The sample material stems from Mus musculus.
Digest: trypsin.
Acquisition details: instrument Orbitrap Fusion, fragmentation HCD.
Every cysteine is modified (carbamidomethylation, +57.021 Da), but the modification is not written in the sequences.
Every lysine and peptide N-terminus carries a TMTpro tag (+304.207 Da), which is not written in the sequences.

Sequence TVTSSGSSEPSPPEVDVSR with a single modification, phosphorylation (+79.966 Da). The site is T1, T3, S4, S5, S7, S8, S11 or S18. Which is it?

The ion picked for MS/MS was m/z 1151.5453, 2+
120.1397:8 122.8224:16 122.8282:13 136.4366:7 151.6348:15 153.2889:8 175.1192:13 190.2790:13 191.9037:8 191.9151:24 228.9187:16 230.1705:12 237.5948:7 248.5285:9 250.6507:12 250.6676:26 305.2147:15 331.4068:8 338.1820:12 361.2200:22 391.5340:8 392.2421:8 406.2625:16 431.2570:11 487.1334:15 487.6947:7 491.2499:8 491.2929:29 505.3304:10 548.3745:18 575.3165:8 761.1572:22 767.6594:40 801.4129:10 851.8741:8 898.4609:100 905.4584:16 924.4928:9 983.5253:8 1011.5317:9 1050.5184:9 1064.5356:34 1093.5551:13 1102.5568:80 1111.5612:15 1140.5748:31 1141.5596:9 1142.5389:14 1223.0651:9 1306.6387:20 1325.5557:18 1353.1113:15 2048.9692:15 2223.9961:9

Placement on S11 fits b8 at 1011.5317 and b9 at 1140.5748; placement on S8 does not. It is S11, and not S7, that fits b7 at 924.4928, b8 at 1011.5317 and b9 at 1140.5748. With the modification on S11 there is a fit to b7 at 924.4928, b8 at 1011.5317 and b9 at 1140.5748; with it on S5 there is not. S11 is the modified position, so the peptide reads TVTSSGSSEPS(+79.97)PPEVDVSR.

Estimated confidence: almost certain
Fragment ions: 175.1192 [y1], 361.2200 [y3], 575.3165 [y5], 801.4129 [y7], 898.4609 [y8], 406.2625 [b1], 505.3304 [b2], 924.4928 [b7], 1011.5317 [b8], 1140.5748 [b9], 1064.5356 [y10-H3PO4], 1306.6387 [b11-H3PO4], 1102.5568 [p-H3PO4++], 1142.5389 [p-H2O++], 305.2147 [intact tag]